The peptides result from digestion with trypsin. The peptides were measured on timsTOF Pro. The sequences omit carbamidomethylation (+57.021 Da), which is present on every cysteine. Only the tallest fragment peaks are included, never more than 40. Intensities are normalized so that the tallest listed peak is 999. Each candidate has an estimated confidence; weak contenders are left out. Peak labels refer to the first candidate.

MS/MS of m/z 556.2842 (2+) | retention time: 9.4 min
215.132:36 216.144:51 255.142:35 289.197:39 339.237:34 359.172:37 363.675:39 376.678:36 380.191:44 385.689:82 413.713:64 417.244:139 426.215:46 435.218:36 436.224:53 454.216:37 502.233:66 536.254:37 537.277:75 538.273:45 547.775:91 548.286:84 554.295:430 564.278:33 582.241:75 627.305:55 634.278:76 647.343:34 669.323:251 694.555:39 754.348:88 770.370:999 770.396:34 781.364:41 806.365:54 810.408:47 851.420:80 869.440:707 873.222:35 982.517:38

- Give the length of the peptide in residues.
  Length: 9 residues.

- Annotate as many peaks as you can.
  417.24 -> y3; 554.30 -> y4; 669.32 -> y5; 770.37 -> y6; 385.69 -> y6²⁺; 869.44 -> y7; 435.22 -> y7²⁺; 982.52 -> y8; 537.28 -> y4-NH3; 376.68 -> y6-H2O²⁺; 851.42 -> y7-H2O; 426.22 -> y7-H2O²⁺; 806.37 -> b7-H2O; 547.78 -> p-NH3²⁺; 380.19 -> int HEL

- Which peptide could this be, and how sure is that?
  EIVTDHELR
Match confidence: high

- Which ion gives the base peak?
  The peak at m/z 770.370 is assigned to y6, which represents the last 6 residues (TDHELR), charge 1+.

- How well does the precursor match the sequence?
  A theoretical m/z of 556.2907 puts the error at -11.8 ppm.

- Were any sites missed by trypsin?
  None.